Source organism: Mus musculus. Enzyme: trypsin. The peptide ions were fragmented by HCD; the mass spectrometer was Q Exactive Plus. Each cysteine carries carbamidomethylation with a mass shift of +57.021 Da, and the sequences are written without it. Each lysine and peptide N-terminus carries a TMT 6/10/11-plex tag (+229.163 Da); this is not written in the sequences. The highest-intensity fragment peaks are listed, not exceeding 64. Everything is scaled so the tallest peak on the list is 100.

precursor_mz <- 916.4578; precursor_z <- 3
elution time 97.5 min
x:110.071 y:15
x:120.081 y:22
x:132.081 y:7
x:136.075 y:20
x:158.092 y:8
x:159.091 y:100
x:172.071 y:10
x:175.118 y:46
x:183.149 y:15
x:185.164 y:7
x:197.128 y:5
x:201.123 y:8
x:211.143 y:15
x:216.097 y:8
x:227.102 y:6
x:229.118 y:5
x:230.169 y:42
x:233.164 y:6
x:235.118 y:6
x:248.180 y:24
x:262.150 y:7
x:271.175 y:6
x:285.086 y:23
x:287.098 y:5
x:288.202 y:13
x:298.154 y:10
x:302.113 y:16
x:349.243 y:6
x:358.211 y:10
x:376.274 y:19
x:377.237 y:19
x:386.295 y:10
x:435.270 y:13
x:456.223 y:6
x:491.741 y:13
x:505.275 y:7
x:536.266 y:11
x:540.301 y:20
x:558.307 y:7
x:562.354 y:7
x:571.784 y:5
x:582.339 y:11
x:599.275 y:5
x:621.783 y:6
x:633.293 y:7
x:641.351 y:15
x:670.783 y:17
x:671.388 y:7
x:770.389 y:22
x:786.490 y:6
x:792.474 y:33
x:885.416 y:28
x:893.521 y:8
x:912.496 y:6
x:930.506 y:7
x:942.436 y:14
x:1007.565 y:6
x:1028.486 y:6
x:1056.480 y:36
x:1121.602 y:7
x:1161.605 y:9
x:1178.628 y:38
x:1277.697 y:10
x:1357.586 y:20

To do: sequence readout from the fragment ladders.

The precursor, m/z 916.4578 with charge state 3+, has neutral mass 2746.352 Da.

y ladder, starting at 19.018 for water plus a proton, read from the C-terminus:
y1 175.118: +156.100 = R
y2 288.202: +113.084 = L/I
y3 435.270: +147.068 = F
y4 582.339: +147.069 = F
y6 792.474: +210.135 = a gap that may be L/I + P (this step gives no order)
y7 893.521: +101.047 = T
y8 1007.565: +114.044 = N
y9 1121.602: +114.037 = N
y10 1178.628: +57.026 = G
y11 1277.697: +99.069 = V
Remainder from the last y ion to MH+: 1469.66 = an unassigned stretch

The b series goes from the N-terminus, and its starting value is a proton (1.007):
b1 377.237: +376.230 = F with the terminal +229.16
b2 540.301: +163.064 = Y
b3 641.351: +101.050 = T
b4 770.389: +129.038 = E
b5 885.416: +115.027 = D
b6 942.436: +57.020 = G
b7 1056.480: +114.044 = N
b9 1357.586: +301.106 = a gap that may be D + W (this step gives no order)

b 1357.586 plus y 1277.697 differs from the neutral mass plus two protons by 113.08 = L/I

So far the sequence reads FYTEDGN<301.106>LVGNNT<210.135>FFLR, with masses in place of the unread parts. L = Leu or Ile.

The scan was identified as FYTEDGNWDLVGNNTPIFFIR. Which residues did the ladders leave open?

301.106 Da is WD, whose residues add up to 301.106.
210.135 Da is PI, whose residues add up to 210.137.
Peptide mass: 2746.359 Da (calculated).

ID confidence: high
Fragment assignments:
120.081 Imm-F
136.075 Imm-Y
158.092 y1-NH3
159.091 Imm-W
172.071 int. GN
175.118 y1
183.149 int. PI-CO
201.123 int. DL-CO
211.143 int. PI
216.097 int. NT
229.118 int. DL
230.169 intact tag
271.175 y2-NH3
287.098 int. DGN
288.202 y2
302.113 int. WD
349.243 a1
358.211 int. PIF
377.237 b1
435.270 y3
540.301 b2
582.339 y4
641.351 b3
770.389 b4
792.474 y6
885.416 b5
893.521 y7
942.436 b6
1007.565 y8
1028.486 a7
1056.480 b7
1121.602 y9
1161.605 y10-NH3
1178.628 y10
1277.697 y11
1357.586 b9